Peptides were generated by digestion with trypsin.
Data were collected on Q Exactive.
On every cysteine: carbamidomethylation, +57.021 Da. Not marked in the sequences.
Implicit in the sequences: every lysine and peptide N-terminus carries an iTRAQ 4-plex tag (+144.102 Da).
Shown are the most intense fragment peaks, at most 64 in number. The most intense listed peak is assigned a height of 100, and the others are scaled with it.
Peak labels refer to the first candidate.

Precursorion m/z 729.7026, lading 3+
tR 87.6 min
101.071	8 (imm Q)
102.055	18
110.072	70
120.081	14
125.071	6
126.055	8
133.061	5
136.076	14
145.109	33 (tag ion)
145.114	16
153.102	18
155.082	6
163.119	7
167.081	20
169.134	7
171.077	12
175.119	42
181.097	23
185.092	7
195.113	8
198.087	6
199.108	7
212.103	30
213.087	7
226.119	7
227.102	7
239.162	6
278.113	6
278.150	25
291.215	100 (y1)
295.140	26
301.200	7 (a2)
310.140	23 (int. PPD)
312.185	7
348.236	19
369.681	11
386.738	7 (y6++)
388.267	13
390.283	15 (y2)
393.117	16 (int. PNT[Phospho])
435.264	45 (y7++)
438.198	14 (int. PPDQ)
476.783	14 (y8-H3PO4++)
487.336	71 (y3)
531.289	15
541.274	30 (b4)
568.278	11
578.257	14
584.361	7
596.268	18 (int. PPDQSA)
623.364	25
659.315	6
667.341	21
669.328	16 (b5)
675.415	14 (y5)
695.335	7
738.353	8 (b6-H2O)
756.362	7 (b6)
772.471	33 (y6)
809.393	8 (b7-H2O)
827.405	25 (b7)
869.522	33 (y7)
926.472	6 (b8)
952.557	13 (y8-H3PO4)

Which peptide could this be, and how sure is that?
SPPDQSAVPNT[Phospho]PPSTPVK (99%)

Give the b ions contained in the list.
b4, b5, b6, b7 and b8.

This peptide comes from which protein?
Alpha-adducin (Add1, Q9QYC0), residues 600 to 617.